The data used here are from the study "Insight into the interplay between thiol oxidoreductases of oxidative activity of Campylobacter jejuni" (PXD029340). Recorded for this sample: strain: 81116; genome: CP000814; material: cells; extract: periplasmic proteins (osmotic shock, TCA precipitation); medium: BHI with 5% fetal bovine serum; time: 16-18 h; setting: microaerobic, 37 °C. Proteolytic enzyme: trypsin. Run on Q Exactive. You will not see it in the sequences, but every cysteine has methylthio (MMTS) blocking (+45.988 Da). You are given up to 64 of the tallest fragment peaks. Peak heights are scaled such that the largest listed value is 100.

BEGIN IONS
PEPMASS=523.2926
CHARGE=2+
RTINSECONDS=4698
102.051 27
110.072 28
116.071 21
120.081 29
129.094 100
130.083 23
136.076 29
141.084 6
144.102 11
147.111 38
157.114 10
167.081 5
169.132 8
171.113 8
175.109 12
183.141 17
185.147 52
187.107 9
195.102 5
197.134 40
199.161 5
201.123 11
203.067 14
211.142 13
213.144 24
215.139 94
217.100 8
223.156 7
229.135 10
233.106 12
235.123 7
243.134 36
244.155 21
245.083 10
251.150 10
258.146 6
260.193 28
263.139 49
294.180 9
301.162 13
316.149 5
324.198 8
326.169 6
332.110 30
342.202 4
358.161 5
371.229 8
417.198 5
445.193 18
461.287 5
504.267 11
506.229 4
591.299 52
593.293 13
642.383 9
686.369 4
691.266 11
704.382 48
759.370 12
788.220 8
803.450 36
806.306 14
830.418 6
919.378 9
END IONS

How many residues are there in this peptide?
Its length is 9 residues.

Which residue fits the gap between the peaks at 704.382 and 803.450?
A residue mass of 99.068, that of valine (V), matches the observed gap of 99.068.

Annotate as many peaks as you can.
147.11	y1+ +K
504.27	y4+ +DEL
591.30	y5+ +S
704.38	y6+ +L
803.45	y7+ +V
243.13	b2+ +EI
342.20	b3+ +V
371.23	y3-H2O+
686.37	y6-H2O+
215.14	a2+
316.15	int(LSD)
332.11	int(SDE)
358.16	int(DEL)
445.19	int(LSDE)

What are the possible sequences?
EIVLSDELK (high)

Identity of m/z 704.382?
The m/z 704.382 peak is y6+, meaning the last 6 residues (LSDELK), charge 1+.

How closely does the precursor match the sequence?
Error +0.3 ppm vs. calculated m/z 523.2924.

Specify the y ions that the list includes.
y1, y4, y5, y6 and y7.

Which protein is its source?
Cytolethal distending toxin C (G1BJ34), residues 32 to 40; number of other genes with the same peptide: 1.